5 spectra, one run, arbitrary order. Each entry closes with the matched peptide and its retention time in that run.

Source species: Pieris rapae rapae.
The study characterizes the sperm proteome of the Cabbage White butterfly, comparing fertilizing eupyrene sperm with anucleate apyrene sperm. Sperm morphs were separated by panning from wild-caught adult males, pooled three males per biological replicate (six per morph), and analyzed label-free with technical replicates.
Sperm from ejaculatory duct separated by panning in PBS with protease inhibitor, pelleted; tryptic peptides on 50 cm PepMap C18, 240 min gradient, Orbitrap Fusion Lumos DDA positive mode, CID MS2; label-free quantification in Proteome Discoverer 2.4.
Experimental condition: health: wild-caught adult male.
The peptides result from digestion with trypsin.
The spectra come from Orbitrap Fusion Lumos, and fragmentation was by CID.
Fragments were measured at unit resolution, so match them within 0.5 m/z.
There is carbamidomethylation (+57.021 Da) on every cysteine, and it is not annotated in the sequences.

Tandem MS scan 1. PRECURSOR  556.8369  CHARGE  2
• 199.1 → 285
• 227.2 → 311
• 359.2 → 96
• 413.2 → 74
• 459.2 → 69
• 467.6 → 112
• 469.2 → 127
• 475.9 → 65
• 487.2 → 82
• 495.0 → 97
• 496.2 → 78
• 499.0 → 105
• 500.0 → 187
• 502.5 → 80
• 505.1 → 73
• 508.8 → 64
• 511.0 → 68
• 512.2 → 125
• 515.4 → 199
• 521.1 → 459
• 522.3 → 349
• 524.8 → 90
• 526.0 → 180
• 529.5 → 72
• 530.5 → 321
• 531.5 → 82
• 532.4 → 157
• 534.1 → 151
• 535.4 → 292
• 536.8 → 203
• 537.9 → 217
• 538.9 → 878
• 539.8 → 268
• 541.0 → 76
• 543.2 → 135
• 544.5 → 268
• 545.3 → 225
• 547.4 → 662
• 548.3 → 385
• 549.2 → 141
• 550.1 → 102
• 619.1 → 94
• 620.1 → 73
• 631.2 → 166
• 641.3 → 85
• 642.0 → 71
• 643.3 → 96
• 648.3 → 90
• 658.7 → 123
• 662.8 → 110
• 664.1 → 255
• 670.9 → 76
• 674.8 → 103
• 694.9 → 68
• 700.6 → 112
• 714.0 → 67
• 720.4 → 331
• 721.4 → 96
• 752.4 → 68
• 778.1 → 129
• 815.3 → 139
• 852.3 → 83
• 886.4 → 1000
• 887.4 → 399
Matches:
1) IIADVNLINK, 0.99
Annotation:
199.1 → a2
227.2 → b2
413.2 → b4
469.2 → y4-H2O
487.2 → y4
512.2 → b5
547.4 → p-H2O++
700.6 → y6
815.3 → y7
886.4 → y8
887.4 → y8 M+1
Elution time: 65.4 minutes

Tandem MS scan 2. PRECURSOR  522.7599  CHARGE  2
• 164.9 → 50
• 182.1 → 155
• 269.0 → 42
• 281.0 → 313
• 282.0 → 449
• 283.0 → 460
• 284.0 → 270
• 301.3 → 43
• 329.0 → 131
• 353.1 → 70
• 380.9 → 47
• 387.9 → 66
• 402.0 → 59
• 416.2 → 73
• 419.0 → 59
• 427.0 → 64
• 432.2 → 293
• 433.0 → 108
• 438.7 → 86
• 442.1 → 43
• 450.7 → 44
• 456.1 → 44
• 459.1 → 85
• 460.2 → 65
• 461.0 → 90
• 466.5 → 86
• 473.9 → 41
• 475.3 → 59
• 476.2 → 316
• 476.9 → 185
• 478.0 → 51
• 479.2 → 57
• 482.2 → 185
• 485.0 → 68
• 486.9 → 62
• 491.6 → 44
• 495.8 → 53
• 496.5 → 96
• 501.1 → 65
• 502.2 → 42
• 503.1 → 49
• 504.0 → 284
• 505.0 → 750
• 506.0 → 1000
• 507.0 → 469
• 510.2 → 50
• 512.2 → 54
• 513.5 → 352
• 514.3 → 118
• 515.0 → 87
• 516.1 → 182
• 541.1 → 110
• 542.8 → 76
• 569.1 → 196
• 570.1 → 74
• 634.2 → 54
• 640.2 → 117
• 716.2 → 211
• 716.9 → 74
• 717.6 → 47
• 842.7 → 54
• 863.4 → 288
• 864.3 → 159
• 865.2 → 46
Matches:
1) QAAGGAIFFY, 0.98
Annotation:
182.1 → y1 or b2-H2O
329.0 → y2
456.1 → b6
476.2 → y3
513.5 → p-H2O++
569.1 → b7
570.1 → b7 M+1
716.2 → b8
863.4 → b9
864.3 → b9 M+1
Elution time: 92.1 minutes

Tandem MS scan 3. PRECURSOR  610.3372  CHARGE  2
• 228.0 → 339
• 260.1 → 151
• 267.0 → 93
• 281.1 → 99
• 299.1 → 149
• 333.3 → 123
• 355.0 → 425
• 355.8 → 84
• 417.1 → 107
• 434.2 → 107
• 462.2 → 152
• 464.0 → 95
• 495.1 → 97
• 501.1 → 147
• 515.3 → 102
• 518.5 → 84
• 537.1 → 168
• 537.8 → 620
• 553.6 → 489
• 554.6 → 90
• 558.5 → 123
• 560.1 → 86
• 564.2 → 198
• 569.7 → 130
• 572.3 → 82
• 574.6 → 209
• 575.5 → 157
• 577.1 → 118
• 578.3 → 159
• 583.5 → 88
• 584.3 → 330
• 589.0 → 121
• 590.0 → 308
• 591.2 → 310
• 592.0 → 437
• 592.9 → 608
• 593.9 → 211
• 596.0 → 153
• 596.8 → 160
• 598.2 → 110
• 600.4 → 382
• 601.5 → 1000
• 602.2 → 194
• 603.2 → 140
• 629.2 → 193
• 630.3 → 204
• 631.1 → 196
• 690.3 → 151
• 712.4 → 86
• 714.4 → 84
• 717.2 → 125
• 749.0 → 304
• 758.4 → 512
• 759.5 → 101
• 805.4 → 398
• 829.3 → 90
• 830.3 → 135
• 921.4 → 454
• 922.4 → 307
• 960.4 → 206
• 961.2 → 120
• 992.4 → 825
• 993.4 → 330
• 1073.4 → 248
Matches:
1) LNAYEQQLLK, 0.99
Annotation:
228.0 → b2
260.1 → y2
281.1 → b3-H2O
299.1 → b3
434.2 → a4
462.2 → b4
501.1 → y4
591.2 → b5
601.5 → p-H2O++
629.2 → y5
758.4 → y6
759.5 → y6 M+1
829.3 → b7-H2O
830.3 → b7-NH3
921.4 → y7
922.4 → y7 M+1
960.4 → b8
961.2 → b8 M+1
992.4 → y8
993.4 → y8 M+1
1073.4 → b9
Elution time: 60.3 minutes

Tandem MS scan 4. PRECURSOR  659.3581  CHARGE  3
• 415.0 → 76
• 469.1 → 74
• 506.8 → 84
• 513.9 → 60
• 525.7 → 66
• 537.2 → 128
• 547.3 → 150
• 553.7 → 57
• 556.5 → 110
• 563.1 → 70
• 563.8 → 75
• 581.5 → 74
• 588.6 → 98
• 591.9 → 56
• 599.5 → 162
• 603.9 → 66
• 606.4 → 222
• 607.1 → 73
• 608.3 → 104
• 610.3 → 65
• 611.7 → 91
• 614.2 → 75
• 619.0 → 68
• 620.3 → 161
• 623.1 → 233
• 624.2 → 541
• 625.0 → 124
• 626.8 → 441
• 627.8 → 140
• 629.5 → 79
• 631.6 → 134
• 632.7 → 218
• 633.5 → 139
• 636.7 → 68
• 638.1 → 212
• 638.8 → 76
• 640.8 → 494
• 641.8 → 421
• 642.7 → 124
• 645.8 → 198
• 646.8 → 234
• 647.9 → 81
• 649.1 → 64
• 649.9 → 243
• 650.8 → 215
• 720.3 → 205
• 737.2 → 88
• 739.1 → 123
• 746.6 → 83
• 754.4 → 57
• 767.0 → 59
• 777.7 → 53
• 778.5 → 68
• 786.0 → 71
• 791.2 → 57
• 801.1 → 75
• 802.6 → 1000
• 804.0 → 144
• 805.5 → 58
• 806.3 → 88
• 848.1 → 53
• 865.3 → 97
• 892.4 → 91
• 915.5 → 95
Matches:
1) YAHIQTGLAGVQISNYIK, 0.99
Annotation:
506.8 → b10++
537.2 → y4
547.3 → y10++ or b11-H2O++
556.5 → b11++
620.3 → b12++
624.2 → y5
720.3 → b14++ or y6-NH3
746.6 → y14++
802.6 → y15++
915.5 → b17++
Elution time: 73.7 minutes

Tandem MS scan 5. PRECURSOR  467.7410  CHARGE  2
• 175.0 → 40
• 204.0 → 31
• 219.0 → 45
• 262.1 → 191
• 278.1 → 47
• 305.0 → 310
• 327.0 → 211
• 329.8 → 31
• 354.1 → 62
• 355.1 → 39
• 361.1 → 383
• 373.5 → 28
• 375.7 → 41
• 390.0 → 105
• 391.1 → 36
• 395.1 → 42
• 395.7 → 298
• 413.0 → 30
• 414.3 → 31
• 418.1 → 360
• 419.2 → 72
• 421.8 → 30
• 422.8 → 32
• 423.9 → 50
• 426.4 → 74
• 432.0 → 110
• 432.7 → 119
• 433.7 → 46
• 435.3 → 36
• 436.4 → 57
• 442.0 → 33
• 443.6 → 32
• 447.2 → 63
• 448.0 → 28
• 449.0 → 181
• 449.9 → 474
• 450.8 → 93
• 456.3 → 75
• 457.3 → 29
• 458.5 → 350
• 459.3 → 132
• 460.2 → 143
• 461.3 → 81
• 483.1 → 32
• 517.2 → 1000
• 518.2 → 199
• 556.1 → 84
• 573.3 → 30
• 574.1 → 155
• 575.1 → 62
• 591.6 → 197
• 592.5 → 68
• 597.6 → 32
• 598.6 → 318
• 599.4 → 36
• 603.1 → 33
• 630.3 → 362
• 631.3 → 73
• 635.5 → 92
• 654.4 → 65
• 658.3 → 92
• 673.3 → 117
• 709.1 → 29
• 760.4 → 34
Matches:
1) SGCIGVVSR, 0.99
Annotation:
175.0 → y1
262.1 → y2
305.0 → b3
361.1 → y3
395.7 → y7++
418.1 → b4
419.2 → b4 M+1
447.2 → a5
458.5 → p-H2O++
460.2 → y4
517.2 → y5
518.2 → y5 M+1
556.1 → b6-H2O
574.1 → b6
575.1 → b6 M+1
630.3 → y6
631.3 → y6 M+1
673.3 → b7
760.4 → b8
Elution time: 39.7 minutes